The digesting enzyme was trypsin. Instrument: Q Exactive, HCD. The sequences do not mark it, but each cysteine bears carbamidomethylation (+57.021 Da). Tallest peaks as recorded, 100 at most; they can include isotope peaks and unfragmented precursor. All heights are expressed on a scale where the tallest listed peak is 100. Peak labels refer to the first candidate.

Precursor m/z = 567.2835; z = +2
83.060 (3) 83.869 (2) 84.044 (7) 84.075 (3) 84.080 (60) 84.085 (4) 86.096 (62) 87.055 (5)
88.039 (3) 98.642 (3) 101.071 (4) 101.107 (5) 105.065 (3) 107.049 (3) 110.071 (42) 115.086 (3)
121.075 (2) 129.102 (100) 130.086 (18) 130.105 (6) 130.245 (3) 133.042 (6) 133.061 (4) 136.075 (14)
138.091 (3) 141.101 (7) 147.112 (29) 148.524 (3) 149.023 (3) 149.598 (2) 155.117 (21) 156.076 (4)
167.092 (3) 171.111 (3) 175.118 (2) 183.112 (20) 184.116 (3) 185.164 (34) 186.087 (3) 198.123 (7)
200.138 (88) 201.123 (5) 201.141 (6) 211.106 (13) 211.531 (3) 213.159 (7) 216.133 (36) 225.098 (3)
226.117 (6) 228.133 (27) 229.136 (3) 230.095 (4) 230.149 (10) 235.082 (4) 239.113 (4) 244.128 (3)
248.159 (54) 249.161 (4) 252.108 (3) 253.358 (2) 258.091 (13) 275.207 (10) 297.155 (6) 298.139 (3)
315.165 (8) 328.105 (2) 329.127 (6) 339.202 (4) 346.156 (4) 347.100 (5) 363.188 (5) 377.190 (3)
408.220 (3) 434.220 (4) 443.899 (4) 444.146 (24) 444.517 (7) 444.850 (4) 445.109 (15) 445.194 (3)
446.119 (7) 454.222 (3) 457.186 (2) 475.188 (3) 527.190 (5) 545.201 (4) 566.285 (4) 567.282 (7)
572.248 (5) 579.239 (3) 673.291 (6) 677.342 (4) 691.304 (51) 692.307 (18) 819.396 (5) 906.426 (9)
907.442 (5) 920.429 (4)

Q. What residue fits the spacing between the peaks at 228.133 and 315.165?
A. Peak-to-peak difference 87.032; matches serine (S), residue mass 87.032.

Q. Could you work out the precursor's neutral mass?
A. 1132.552 Da, the result of (m/z minus 1.00728) times 2.

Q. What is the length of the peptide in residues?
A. It has 10 residues.

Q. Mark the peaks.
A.
mz,ion
129.102,y1-H2O
200.138,a2
86.096,imm(L/I)
84.080,imm(K-NH3)
248.159,y2
691.304,y6
147.112,y1
228.133,b2
130.086,y1-NH3
692.307,y6+i
211.106,b2-NH3
230.149,y2-H2O
906.426,y8
315.165,b3
567.282,precursor^2
201.141,a2+i
133.042,imm(C(cam))
673.291,y6-H2O
297.155,b3-H2O
130.105,y1-H2O+i
329.127,internal PCA
101.107,imm(K)
363.188,y3
87.055,a1
347.100,internal CAD
819.396,y7
545.201,internal PCADT
346.156,y6^2
249.161,y2+i
434.220,y4
88.039,imm(D)
298.139,b3-NH3
229.136,b2+i
377.190,b7-H2O^2

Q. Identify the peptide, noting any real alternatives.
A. NLSKPCADTK
Est. probability: 99%

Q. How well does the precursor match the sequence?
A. Theoretical m/z 567.2846; mass error -1.9 ppm.

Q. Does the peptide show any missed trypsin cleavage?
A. Missed sites: 0.